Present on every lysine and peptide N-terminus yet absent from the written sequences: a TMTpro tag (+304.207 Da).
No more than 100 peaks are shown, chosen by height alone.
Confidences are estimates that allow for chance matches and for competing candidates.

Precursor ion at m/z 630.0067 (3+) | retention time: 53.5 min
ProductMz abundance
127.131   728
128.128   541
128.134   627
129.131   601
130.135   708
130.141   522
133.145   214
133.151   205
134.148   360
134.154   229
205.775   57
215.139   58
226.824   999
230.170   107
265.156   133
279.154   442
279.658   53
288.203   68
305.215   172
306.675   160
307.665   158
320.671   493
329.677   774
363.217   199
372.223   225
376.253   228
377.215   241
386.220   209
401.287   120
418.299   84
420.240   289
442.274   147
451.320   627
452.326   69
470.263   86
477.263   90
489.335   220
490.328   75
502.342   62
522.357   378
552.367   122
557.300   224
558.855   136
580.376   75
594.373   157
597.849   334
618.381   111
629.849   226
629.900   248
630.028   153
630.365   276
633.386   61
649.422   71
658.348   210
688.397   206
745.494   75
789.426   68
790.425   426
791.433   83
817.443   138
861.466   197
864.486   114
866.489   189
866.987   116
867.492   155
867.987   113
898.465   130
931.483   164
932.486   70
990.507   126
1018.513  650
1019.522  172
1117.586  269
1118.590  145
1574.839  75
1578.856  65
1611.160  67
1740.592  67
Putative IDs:
1. N[+0.9840]HTIVSNESAEIIR [firm]
Intensity explained: 55%; Cleavages seen: 10 of 13; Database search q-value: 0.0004; Observed mass: 1886.998 Da; Order taken from the database: S9-E11, I13-R14
Interpreted peaks: 127.131 tag reporter; 128.128 tag reporter; 128.134 tag reporter; 129.131 tag reporter; 130.135 tag reporter; 130.141 tag reporter; 133.145 tag reporter; 133.151 tag reporter; 134.148 tag reporter; 134.154 tag reporter; 215.139 internal TI; 279.154 b2(2+); 279.658 b2(2+)+i; 288.203 y2; 305.215 tag ion; 320.671 b3-H2O(2+); 329.677 b3(2+); 377.215 b4-H2O(2+); 386.220 b4(2+); 401.287 y3; 420.240 b1; 470.263 b6-H2O(2+); 557.300 b2; 658.348 b3; 688.397 y6; 817.443 y7; 931.483 y8; 932.486 y8+i; 1018.513 y9; 1019.522 y9+i; 1117.586 y10; 1118.590 y10+i

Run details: Enzymatic digestion was performed using trypsin. Which instrument? Orbitrap Fusion Lumos.